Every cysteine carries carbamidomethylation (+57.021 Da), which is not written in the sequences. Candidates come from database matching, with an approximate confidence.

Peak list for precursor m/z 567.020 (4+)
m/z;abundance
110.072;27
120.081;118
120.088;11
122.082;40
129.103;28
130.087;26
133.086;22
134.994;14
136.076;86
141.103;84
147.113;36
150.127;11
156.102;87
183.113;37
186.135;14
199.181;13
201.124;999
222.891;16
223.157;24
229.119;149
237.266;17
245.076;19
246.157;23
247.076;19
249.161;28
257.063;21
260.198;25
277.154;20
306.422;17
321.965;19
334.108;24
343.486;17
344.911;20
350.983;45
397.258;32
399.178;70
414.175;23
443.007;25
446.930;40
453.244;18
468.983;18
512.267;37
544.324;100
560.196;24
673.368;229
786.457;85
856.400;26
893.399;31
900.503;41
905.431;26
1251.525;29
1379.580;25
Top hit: DIFNHIYSMDENLEFHIK [90%]
Share of listed intensity explained: 72%
Bonds covered: 8 of 17
Protein's organism: Homo sapiens
Measured neutral mass: 2264.051 Da
Residues whose order the peaks leave open: D1-I2, F3-E11
Peak assignments: 110.07: Imm-H; 120.08: Imm-F; 129.10: y1-H2O+; 130.09: y1-NH3+; 136.08: Imm-Y; 147.11: y1+; 201.12: a2+; 229.12: b2+; 245.08: internal DE; 247.08: internal MD; 249.16: internal IY-CO; 260.20: y2+; 277.15: internal IY; 334.11: internal SMD; 397.26: y3+; 399.18: internal FNH; 512.27: internal IFNH; 544.32: y4+; 673.37: y5+; 786.46: y6+; 900.50: y7+

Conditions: The sample is from Homo sapiens. The proteins underwent trypsin digestion. These are HCD spectra.